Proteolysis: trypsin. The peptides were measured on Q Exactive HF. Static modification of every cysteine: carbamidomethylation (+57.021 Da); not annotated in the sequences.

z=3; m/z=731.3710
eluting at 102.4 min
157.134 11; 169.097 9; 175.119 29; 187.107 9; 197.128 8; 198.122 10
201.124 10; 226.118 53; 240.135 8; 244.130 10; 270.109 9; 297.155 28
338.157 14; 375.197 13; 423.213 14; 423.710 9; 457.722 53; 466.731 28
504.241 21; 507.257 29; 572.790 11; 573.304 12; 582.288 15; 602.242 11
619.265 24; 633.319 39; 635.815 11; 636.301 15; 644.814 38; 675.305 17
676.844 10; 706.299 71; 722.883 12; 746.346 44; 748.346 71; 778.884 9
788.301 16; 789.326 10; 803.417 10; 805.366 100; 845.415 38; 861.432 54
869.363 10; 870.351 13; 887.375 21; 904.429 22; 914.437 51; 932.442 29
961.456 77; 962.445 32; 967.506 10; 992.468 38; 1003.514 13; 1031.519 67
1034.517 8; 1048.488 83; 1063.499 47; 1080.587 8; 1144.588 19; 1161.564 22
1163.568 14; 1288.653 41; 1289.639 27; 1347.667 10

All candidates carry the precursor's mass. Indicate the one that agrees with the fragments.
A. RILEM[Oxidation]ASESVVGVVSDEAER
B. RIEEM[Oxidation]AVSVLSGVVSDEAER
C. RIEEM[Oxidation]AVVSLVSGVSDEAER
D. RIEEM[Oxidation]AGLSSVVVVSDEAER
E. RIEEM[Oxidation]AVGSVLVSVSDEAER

B, RIEEM[Oxidation]AVSVLSGVVSDEAER.

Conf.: fairly high, 90%
Annotation: 169.097 (int. VS-H2O), 175.119 (y1), 187.107 (int. VS), 201.124 (int. LS), 226.118 (int. SGV-H2O), 244.130 (int. SGV), 338.157 (b5++), 375.197 (y3), 423.213 (b7++), 457.722 (b8-H2O++), 466.731 (b8++), 504.241 (y4), 507.257 (b9-H2O++), 602.242 (y5-NH3), 619.265 (y5), 635.815 (b12-H2O++), 675.305 (b5), 706.299 (y6), 746.346 (b6), 805.366 (y7), 845.415 (b7), 904.429 (y8), 914.437 (b8-H2O), 932.442 (b8), 961.456 (y9), 1003.514 (a9), 1031.519 (b9), 1048.488 (y10), 1144.588 (b10), 1161.564 (y11), 1288.653 (b12), 1347.667 (y13)